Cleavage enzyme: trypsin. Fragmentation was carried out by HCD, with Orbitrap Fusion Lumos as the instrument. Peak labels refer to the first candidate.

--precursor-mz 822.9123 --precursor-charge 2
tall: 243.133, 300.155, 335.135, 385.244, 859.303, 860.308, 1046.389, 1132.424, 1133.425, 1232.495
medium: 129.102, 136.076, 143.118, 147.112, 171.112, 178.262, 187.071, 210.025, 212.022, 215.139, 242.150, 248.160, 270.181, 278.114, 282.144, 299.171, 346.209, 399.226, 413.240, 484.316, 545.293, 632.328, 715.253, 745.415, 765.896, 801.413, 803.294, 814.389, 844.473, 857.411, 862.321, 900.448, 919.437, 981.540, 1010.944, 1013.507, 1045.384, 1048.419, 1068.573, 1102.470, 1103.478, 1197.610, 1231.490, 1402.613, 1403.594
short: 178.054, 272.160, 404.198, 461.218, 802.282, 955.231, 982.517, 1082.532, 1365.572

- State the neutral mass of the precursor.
  It comes to 1643.810 Da, via (m/z − 1.00728) × 2.

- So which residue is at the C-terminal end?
  The residue is lysine (K).

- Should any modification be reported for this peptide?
  Yes. Modification list: carbamylation on the N-terminus.

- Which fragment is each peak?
  - 147.11: y(1)+
- 248.16: y(2)+
- 545.29: y(5)+
- 632.33: y(6)+
- 745.42: y(7)+
- 844.47: y(8)+
- 981.54: y(9)+
- 1068.57: y(10)+
- 765.90: y(14)++
- 278.11: b(2)+
- 335.14: b(3)+
- 1013.51: b(9)+
- 129.10: y(1)-H2O+
- 1082.53: b(10)-H2O+
- 136.08: imm Y

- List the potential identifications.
  [+43.0058]-AYGIESHVLSPAETK, fairly confident, 85%

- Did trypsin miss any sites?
  Missed sites: 0.

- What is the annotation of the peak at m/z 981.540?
  You are looking at y(9)+ at m/z 981.540, which corresponds to the last 9 residues (HVLSPAETK), charge 1+.

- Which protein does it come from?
  Sarcosine dehydrogenase, mitochondrial (Sardh, Q99LB7), residues 175 to 189.

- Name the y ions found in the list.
  y1, y2, y5, y6, y7, y8, y9, y10 and y14.